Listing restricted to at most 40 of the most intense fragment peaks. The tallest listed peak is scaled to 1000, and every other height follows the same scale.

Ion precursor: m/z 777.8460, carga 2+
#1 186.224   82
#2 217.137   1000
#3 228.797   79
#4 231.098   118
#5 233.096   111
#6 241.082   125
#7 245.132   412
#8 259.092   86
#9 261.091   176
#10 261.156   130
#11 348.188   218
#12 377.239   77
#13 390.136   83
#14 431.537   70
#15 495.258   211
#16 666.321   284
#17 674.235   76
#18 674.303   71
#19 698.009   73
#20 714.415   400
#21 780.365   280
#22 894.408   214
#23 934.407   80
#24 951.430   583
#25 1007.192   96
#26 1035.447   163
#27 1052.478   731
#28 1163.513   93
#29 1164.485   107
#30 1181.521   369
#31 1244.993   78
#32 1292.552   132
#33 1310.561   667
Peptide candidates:
  LMEETGNNGNFSNK (confidence 99%)
PTMs: none | Matched intensity: 85% | Backbone bonds with an ion: 10 of 13 | Protein's organism: Saccharomyces cerevisiae
Peak identities: 217.137 a2 | 1052.478 y10 | 1310.561 y12 | 951.430 y9 | 245.132 b2 | 1181.521 y11 | 666.321 y6 | 780.365 y7 | 348.188 y3 | 894.408 y8 | 495.258 y4 | 261.091 internal ME | 1035.447 y10-NH3 | 1292.552 y12-H2O | 261.156 y2 | 241.082 internal EE-H2O | 231.098 internal ET | 233.096 internal ME-CO | 1164.485 y11-NH3 | 1163.513 y11-H2O | 259.092 internal EE | 390.136 internal MEE | 934.407 y9-NH3

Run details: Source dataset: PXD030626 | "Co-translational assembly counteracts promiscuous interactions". In terms of species, the sample is from Saccharomyces cerevisiae. The digesting enzyme was trypsin. The instrument used was Orbitrap Fusion Lumos. Note that fragments of known charge are reported as if singly charged.